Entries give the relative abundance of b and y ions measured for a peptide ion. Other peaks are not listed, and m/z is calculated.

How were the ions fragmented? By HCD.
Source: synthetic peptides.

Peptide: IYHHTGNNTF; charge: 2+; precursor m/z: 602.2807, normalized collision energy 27
166.086  16 (y1); 267.134  31 (y2);
277.155  11 (b2); 412.196  8 (b7++);
414.214  17 (b3); 464.207  5 (y8++);
469.217  75 (b8++); 519.741  100 (b9++);
545.739  9 (y9++); 551.273  10 (b4);
652.320  5 (b5); 709.342  5 (b6);
790.348  9 (y7); 823.385  20 (b7);
927.407  30 (y8); 937.427  38 (b8);
1038.475  10 (b9); 1090.470  10 (y9)

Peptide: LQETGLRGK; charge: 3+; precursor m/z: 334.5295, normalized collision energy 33
147.113  7 (y1); 204.134  12 (y2);
237.163  3 (y4++); 242.150  5 (b2);
265.674  16 (y5++); 316.198  23 (y6++);
360.235  26 (y3); 473.319  23 (y4);
530.341  100 (y5); 631.389  69 (y6);
760.431  10 (y7)

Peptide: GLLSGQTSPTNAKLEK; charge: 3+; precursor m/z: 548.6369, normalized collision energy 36
147.113  15 (y1); 171.113  34 (b2);
276.155  10 (y2); 284.197  12 (b3);
371.229  8 (b4); 389.239  15 (y3);
450.761  33 (y8++); 494.277  12 (y9++);
517.334  15 (y4); 544.801  6 (y10++);
588.372  8 (y5); 628.336  3 (b13++);
637.341  7 (y12++); 657.357  2 (b7);
680.857  9 (y13++); 702.414  15 (y6);
737.399  2 (y14++); 803.462  16 (y7);
841.441  6 (b9); 900.515  100 (y8);
942.489  5 (b10); 987.547  46 (y9);
1088.595  37 (y10); 1273.675  2 (y12)

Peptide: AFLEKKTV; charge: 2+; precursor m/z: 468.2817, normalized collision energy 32
118.086  16 (y1); 219.113  100 (b2);
219.134  21 (y2); 302.687  2 (y5++);
332.197  16 (b3); 347.229  49 (y3);
359.229  62 (y6++); 409.742  12 (b7++);
432.763  65 (y7++); 461.239  7 (b4);
475.324  51 (y4); 589.334  2 (b5);
604.366  49 (y5); 717.451  72 (y6);
818.477  7 (b7); 864.519  5 (y7)

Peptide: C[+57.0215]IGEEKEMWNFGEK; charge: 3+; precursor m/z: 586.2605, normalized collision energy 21
147.113  1 (y1); 274.122  13 (b2);
456.208  1 (y7++); 480.245  2 (y4);
584.776  2 (y9++); 594.288  4 (y5);
649.298  6 (y10++); 713.819  3 (y11++);
742.330  100 (y12++); 780.367  5 (y6);
798.872  6 (y13++); 911.408  3 (y7);
977.407  1 (b8); 1040.451  1 (y8)

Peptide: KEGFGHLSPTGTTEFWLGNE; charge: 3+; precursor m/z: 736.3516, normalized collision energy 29
148.060  35 (y1); 258.145  2 (b2);
262.103  28 (y2); 315.166  2 (b3);
319.125  27 (y3); 328.661  2 (b6++);
385.203  3 (b7++); 428.719  9 (b8++);
432.209  21 (y4); 519.256  2 (b5);
527.769  3 (b10++); 606.804  6 (b12++);
618.288  5 (y5); 656.315  8 (b6);
657.328  13 (b13++); 721.849  75 (b14++);
765.357  2 (y6); 769.399  15 (b7);
795.383  100 (b15++); 856.431  18 (b8);
888.423  60 (b16++); 944.965  31 (b17++);
953.484  1 (b9); 973.476  11 (b18++);
1030.497  3 (b19++); 1054.532  2 (b10);
1212.601  3 (b12); 1442.691  3 (b14)

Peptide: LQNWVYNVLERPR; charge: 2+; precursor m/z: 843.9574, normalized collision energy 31
175.119  64 (y1); 242.150  95 (b2);
272.172  72 (y2); 356.193  74 (b3);
428.273  100 (y3); 442.259  16 (y7++);
523.791  16 (y8++); 542.272  32 (b4);
666.365  36 (y10++); 670.399  18 (y5);
723.386  72 (y11++); 787.415  75 (y12++);
804.404  60 (b6); 1046.574  80 (y8);
1415.743  25 (b11); 1445.765  24 (y11)

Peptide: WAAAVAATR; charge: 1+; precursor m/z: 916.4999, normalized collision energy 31
175.119  100 (y1); 258.124  20 (b2);
329.161  63 (b3); 400.198  76 (b4);
418.241  18 (y4); 499.266  56 (b5);
570.303  46 (b6); 641.341  23 (b7)

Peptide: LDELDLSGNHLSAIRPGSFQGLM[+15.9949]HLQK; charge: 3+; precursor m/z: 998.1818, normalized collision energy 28
147.113  6 (y1); 229.118  39 (b2);
275.171  19 (y2); 358.161  83 (b3);
388.255  18 (y3); 471.245  19 (b4);
525.314  9 (y4); 586.272  49 (b5);
699.356  10 (b6); 757.898  12 (y13++);
786.388  9 (b7); 814.440  6 (y14++);
817.928  15 (b15++); 842.455  8 (y7);
849.959  11 (y15++); 893.475  36 (y16++);
894.966  6 (b17++); 950.017  18 (y17++);
1018.547  31 (y18++); 1075.568  8 (y19++);
1076.045  15 (b20++); 1094.511  11 (b10);
1104.079  35 (y20++); 1147.595  100 (y21++);
1161.098  5 (b22++); 1204.137  24 (y22++);
1207.595  15 (b11); 1234.616  8 (b23++);
1261.636  35 (y11); 1303.145  9 (b24++);
1318.192  6 (y24++); 1358.688  12 (y12);
1359.687  16 (b25++); 1514.790  6 (y13)

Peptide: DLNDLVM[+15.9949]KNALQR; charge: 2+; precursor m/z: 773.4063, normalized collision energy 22
175.119  43 (y1); 229.118  14 (b2);
303.178  29 (y2); 458.188  57 (b4);
544.816  100 (y9++); 571.272  43 (b5);
601.342  57 (y5); 602.329  29 (y10++);
659.351  86 (y11++); 670.341  29 (b6);
715.893  100 (y12++); 729.437  43 (y6);
876.472  86 (y7); 975.540  57 (y8);
1088.625  14 (y9)

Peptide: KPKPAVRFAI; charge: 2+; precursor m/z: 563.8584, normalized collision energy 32
132.102  3 (y1); 226.155  36 (b2);
354.250  7 (b3); 387.237  7 (y7++);
389.258  1 (b7++); 451.285  10 (y8++);
498.311  3 (b9++); 499.811  7 (y9++);
506.309  2 (y4); 605.377  2 (y5);
676.414  4 (y6); 773.467  100 (y7);
901.562  27 (y8); 998.615  38 (y9)